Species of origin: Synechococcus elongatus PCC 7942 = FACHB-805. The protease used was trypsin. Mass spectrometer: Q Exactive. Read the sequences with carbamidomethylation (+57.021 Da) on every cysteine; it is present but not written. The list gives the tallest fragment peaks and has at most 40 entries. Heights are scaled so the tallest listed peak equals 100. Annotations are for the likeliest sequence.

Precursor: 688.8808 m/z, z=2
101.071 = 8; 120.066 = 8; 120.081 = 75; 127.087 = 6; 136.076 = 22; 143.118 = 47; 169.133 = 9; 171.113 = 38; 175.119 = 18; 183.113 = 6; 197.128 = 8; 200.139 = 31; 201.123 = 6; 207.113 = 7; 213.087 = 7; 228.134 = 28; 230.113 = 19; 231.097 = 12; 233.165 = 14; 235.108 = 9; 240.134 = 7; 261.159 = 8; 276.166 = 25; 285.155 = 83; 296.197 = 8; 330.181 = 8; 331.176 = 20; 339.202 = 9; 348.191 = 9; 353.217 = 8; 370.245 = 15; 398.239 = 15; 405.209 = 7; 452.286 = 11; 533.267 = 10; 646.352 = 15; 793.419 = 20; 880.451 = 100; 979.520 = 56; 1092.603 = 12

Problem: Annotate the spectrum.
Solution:
175.119  y1+
276.166  y2+
405.209  y3+
533.267  y4+
646.352  y5+
793.419  y6+
880.451  y7+
979.520  y8+
1092.603  y9+
171.113  b2+
285.155  b3+
398.239  b4+
143.118  a2+
370.245  a4+
200.139  internal LN-CO
207.113  internal SF-CO
213.087  internal ET-H2O
228.134  internal LN
231.097  internal ET
233.165  internal FL-CO
235.108  internal SF
261.159  internal FL
330.181  internal SFL-H2O
348.191  internal SFL
101.071  imm. Q
120.081  imm. F

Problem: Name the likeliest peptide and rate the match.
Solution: GLNLVSFLQETR (prob. 99%)

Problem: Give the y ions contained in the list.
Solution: y1, y2, y3, y4, y5, y6, y7, y8 and y9.

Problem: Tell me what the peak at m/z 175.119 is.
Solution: What appears at m/z 175.119 is y1+, namely the last residue (R), charge 1+.